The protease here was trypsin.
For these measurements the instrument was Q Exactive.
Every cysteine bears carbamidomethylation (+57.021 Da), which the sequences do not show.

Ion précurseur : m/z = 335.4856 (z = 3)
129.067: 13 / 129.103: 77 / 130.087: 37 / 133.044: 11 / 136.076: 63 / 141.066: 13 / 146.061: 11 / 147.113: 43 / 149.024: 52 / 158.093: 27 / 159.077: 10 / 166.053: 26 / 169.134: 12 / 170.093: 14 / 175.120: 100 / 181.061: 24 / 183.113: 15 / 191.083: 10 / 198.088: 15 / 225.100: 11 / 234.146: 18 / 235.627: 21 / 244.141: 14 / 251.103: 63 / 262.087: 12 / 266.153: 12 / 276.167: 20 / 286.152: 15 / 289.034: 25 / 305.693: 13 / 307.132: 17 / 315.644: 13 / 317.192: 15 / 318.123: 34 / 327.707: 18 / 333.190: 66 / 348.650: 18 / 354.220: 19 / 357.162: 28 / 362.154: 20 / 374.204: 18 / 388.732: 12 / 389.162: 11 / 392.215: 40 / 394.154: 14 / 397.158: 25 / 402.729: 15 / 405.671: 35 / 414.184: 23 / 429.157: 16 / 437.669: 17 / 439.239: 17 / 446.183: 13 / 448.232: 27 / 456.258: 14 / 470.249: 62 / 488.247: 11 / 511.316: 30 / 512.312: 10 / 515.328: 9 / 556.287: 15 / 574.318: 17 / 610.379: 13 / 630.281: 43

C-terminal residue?
Arginine, written R.

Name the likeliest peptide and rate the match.
LNM(ox)CHGTR - 99%

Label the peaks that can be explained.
{"133.04": "Imm-C(cam)", "158.09": "y1-NH3", "175.12": "y1", "235.63": "y4²⁺", "276.17": "y2", "307.13": "y5-NH3²⁺", "315.64": "y5²⁺", "333.19": "y3", "357.16": "b3-H2O", "389.16": "y6²⁺", "414.18": "y7-CH4SO²⁺", "437.67": "y7-NH3²⁺", "446.18": "y7²⁺", "470.25": "y4", "630.28": "y5"}

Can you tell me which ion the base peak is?
At m/z 175.120: y1, corresponding to the last residue (R), charge 1+.

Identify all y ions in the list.
y1, y2, y3, y4, y5, y6 and y7.

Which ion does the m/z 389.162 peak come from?
m/z 389.162 is y6²⁺: the last 6 residues (MCHGTR), charge 2+.